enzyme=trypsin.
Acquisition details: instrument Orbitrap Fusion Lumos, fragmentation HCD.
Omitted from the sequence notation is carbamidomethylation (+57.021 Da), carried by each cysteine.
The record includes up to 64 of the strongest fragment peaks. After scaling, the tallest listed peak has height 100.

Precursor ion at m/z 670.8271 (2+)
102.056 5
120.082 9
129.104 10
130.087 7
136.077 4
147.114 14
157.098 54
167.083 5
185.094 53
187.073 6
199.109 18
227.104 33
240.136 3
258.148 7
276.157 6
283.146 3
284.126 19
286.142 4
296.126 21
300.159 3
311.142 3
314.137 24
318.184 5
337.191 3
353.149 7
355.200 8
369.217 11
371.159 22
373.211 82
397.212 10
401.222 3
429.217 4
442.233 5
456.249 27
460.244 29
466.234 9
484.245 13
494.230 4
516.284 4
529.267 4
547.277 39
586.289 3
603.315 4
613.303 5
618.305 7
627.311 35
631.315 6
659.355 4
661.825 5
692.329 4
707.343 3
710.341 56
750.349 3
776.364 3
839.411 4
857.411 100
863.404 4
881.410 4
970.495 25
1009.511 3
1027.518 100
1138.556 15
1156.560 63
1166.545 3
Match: SPEGLFYSSPEK [99%]
Mods: none; Theoretical neutral mass: 1339.6296 Da; Explained intensity: 95%; Cleavages seen: 11 of 11
Identified fragments: 1027.518 is y9; 857.411 is y7; 373.211 is y3; 1156.560 is y10; 710.341 is y6; 157.098 is a2; 185.094 is b2; 547.277 is y5; 627.311 is y11^2+; 227.104 is internal PE; 460.244 is y4; 456.249 is a5; 970.495 is y8; 314.137 is b3; 371.159 is b4; 296.126 is b3-18; 284.126 is internal PEG; 199.109 is internal PE-28; 1138.556 is y10-18; 147.114 is y1; 484.245 is b5; 397.212 is internal PEGL; 129.104 is y1-18; 466.234 is b5-18; 120.082 is imm. F; 355.200 is y3-18; 258.148 is y2-18; 130.087 is y1-17; 353.149 is b4-18; 618.305 is y11-18^2+; 631.315 is b6; 187.073 is internal EG; 276.157 is y2; 613.303 is b6-18; 318.184 is internal GLF; 442.233 is y4-18; 102.056 is imm. E; 661.825 is p-18^2+; 167.083 is b2-18; 286.142 is a3; 529.267 is y5-18; 863.404 is b8-18; 136.077 is imm. Y; 603.315 is a6; 881.410 is b8; 692.329 is y6-18; 311.142 is internal FY; 1009.511 is y9-18; 283.146 is internal FY-28; 776.364 is b7-18; 300.159 is internal EGL; 707.343 is internal PEGLFY